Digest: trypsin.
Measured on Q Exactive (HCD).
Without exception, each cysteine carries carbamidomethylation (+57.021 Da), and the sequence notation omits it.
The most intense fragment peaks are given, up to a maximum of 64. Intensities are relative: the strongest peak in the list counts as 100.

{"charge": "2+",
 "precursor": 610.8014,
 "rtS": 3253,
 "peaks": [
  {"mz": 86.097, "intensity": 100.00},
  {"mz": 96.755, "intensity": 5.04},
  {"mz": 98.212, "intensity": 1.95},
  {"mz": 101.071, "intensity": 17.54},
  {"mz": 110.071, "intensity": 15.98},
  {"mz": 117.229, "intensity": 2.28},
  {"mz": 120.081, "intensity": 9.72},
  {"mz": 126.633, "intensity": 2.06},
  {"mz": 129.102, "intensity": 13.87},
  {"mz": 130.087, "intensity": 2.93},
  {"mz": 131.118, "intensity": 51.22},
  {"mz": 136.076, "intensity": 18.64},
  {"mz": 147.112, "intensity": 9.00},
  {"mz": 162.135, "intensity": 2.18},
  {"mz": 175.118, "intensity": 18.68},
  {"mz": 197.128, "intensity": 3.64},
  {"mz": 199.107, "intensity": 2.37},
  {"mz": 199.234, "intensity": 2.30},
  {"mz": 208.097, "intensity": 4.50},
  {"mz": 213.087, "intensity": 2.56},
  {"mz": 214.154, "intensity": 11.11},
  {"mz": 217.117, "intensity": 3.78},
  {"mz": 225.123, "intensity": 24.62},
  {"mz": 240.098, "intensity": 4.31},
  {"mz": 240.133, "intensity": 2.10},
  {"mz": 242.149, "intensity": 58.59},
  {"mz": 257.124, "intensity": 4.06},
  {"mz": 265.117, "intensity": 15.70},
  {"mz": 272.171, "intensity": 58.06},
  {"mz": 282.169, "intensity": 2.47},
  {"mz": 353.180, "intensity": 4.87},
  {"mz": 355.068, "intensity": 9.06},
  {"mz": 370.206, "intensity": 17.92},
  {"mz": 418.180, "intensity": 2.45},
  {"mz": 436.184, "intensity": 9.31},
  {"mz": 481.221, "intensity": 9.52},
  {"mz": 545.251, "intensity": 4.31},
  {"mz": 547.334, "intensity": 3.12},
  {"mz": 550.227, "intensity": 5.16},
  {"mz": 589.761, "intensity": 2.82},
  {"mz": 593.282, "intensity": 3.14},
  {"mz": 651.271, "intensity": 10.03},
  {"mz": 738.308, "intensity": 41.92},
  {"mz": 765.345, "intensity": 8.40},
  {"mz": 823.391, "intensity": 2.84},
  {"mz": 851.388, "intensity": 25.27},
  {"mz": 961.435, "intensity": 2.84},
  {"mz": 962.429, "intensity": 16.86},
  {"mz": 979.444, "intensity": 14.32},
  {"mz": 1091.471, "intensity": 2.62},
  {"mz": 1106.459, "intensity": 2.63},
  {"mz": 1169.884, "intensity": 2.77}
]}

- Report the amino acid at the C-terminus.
  It is lysine (K).

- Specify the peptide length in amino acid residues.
  Residue count: 10.

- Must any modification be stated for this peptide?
  No.

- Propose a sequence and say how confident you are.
  LQQLSTNCEK [0.99]

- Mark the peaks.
  L/I immonium at 86.097 | b2+ at 242.149 | y6+ at 738.308 | y7+ at 851.388 | b2-NH3+ at 225.123 | b3+ at 370.206 | Q immonium at 101.071 | y8-NH3+ at 962.429 | y8+ at 979.444 | y1-H2O+ at 129.102 | a2+ at 214.154 | y5+ at 651.271 | y8-H2O++ at 481.221 | y3+ at 436.184 | y1+ at 147.112 | y4+ at 550.227 | b3-NH3+ at 353.180 | y9-H2O++ at 545.251 | internal-QQ at 257.124 | y1-NH3+ at 130.087 | y8-H2O+ at 961.435 | y3-H2O+ at 418.180